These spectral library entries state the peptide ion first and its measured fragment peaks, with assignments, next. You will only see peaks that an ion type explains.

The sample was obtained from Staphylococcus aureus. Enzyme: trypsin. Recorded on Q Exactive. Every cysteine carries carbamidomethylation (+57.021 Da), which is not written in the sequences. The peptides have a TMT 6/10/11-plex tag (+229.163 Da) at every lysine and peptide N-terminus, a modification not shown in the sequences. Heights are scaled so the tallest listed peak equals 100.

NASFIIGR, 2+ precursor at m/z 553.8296
112.087   13 R-NH3 immonium
120.081   19 F immonium
158.092   19 y1-NH3
175.119   48 y1
215.114   16 y2-NH3
230.170   34 intact tag
232.140   12 y2
316.218   8 a1
328.198   11 y3-NH3
344.213   21 b1
348.191   4 internal-SFI
387.255   8 a2
415.250   12 b2
419.229   5 internal-ASFI
458.309   5 y4
484.271   8 b3-H2O
502.282   35 b3
605.376   6 y5
621.355   19 a4
631.340   13 b4-H2O
649.350   100 b4
692.408   13 y6
734.439   11 a5
762.433   64 b5
875.517   10 b6
Reliability: 99%